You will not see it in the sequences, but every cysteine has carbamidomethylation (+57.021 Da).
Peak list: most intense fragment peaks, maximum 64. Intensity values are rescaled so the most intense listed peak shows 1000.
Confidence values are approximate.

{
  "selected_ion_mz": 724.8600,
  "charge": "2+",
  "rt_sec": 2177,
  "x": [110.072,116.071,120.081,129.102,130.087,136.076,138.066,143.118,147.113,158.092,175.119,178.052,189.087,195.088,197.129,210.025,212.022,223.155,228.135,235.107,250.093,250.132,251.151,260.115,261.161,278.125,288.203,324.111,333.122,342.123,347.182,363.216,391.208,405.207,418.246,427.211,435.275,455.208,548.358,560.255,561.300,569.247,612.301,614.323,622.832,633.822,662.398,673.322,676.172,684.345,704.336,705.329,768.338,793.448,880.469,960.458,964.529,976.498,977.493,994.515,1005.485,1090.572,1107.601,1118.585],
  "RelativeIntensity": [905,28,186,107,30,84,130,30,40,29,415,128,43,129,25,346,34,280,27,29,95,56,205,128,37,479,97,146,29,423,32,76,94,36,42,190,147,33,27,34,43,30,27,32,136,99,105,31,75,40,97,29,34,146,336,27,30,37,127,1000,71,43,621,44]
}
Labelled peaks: y1 +R (175.119); y2 +L (288.203); y3 +F (435.275); y4 +I (548.358); y5 +N (662.398); y7 +SM (880.469); y8 +N (994.515); y9 +L (1107.601); y10++ +H (622.832); b3 +M[Oxidation]GH (342.123); b4 +L (455.208); b5 +N (569.247); y1-NH3 (158.092); y3-NH3 (418.246); y8-H2O (976.498); y8-NH3 (977.493); y9-NH3 (1090.572); y10-NH3++ (614.323); b3-CH4SO (278.125); b3-H2O (324.111); b4-CH4SO (391.208); a4 (427.211); int. GH (195.088); int. HL-CO (223.155); int. LN (228.135); int. HL (251.151); int. IF (261.161); int. NSM (333.122); imm(H) (110.072); imm(F) (120.081)
Peptide: M[Oxidation]GHLNSMNIFLR
Match confidence: 0.99
Mods: oxidation on M1 | Formula: C62H101N19O17S2 | Calculated monoisotopic mass: 1447.7064 Da | Error: -0.7 ppm | Bonds covered: 9 of 11 | Organism: Homo sapiens | Neutral mass: 1447.705 Da

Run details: Sample: Homo sapiens. Digestion of the proteins employed trypsin. Tandem mass spectra were obtained by HCD.